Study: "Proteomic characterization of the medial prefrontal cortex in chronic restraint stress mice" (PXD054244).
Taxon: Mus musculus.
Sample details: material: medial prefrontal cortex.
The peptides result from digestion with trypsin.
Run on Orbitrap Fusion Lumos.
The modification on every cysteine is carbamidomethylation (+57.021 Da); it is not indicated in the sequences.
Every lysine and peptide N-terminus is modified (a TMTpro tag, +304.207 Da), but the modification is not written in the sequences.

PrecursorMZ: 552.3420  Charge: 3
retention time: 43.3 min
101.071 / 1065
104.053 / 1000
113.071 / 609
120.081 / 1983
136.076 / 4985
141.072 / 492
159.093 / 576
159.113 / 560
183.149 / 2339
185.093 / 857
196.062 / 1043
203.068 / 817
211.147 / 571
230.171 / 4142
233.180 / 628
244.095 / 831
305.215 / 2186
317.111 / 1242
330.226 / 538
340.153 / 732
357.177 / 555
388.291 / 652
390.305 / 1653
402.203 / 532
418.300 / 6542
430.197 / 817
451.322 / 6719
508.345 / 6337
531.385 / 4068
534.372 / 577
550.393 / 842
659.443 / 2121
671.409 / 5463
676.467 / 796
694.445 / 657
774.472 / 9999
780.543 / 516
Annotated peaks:
451.32: y1+ +K
508.35: y2+ +G
671.41: y3+ +Y
418.30: b1+ +I
531.39: b2+ +L
659.44: b3+ +Q
774.47: b4+ +D
390.31: a1+
183.15: internal PI-CO
211.15: internal PI
244.10: internal QD
357.18: internal LQD
101.07: Imm-Q
136.08: Imm-Y
305.22: cleaved tag
Call: ILQDPIYGK, 0.99
PTMs: only the fixed ones | Calculated monoisotopic mass: 1653.9951 Da | Mass error: +5.5 ppm | Matched intensity: 73% | Bond coverage: 7 of 8 | Source protein: Vacuolar protein sorting-associated protein 8 homolog (Vps8, Q0P5W1) | Position in protein: 1192-1200 | Neutral mass: 1654.004 Da | Residues whose order the peaks leave open: P5-I6